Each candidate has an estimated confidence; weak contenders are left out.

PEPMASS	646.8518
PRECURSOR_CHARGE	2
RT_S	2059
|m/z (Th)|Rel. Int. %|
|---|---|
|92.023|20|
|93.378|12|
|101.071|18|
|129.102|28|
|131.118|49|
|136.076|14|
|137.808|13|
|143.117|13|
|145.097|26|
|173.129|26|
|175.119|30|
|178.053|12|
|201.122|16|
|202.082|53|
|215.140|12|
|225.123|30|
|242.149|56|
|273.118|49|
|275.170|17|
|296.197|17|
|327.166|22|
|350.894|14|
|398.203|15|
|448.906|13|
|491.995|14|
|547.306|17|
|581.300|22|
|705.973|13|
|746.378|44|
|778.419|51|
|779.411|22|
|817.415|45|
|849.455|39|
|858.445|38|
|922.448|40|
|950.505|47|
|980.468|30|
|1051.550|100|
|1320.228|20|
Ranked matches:
#1 IQTTAGFANTLR (90%)
Modified residues: none | Molecular formula: C56H93N17O18 | Calculated mass: 1291.6884 Da | Intensity explained: 35% | Backbone bonds with an ion: 5 of 11 | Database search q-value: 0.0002 | Source protein: Phosphate carrier protein, mitochondrial (LOC103506049, A0A1S4E7M0) | Location: 169-180 | Protein's organism: Diaphorina citri
Fragment matches:
  1051.550 y10+
  242.149 b2+
  778.419 y7+
  950.505 y9+
  849.455 y8+
  175.119 y1+
  225.123 b2-NH3+
  581.300 y11-H2O++
  101.071 Imm-Q

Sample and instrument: This one is from Diaphorina citri. The digesting enzyme was trypsin. Analysis was carried out on Q Exactive.